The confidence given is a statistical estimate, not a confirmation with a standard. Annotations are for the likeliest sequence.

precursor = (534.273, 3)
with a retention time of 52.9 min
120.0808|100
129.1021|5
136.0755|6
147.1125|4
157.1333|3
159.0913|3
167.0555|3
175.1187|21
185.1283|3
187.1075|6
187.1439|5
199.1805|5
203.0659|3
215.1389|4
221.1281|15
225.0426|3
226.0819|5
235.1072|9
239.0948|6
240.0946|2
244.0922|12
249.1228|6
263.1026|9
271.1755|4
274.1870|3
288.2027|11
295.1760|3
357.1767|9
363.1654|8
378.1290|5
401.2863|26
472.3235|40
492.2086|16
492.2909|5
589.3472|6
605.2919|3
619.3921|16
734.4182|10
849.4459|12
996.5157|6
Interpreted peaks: y1 (175.1187), y2 (288.2027), y3 (401.2863), y4 (472.3235), y5 (619.3921), y6 (734.4182), y7 (849.4459), y8 (996.5157), b2 (249.1228), b3 (363.1654), b4 (492.2086), b5 (605.2919), y2-NH3 (271.1755), a2 (221.1281), internal AL-CO (157.1333), internal AL (185.1283), internal NE-H2O (226.0819), internal FD-CO (235.1072), internal NE (244.0922), internal FD (263.1026), internal NEI (357.1767), internal FDD (378.1290), imm. F (120.0808)
Suggested sequence: TFNEIFDDFALIR (0.99)
Elemental formula: C75H109N17O22 | Theoretical neutral mass: 1599.7933 Da | Cleavages seen: 11 of 12 | From protein: CRISPR-associated RAMP protein Csx10 (Cthe_2053, A3DH31) | Protein's organism: Acetivibrio thermocellus | Neutral mass: 1599.797 Da | Order taken from the database: T1-F2

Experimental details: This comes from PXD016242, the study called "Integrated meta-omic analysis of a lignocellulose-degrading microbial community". Sample details: organism: SEM1b microbial consortium (Ruminiclostridium thermocellum, Coprothermobacter proteolyticus, Methanothermobacter thermautotrophicus and others); material: cells from culture; medium: spruce cellulose medium; time: 18 h. The proteins had been digested by trypsin. Peptides were fragmented with HCD and the spectra were recorded on Q Exactive.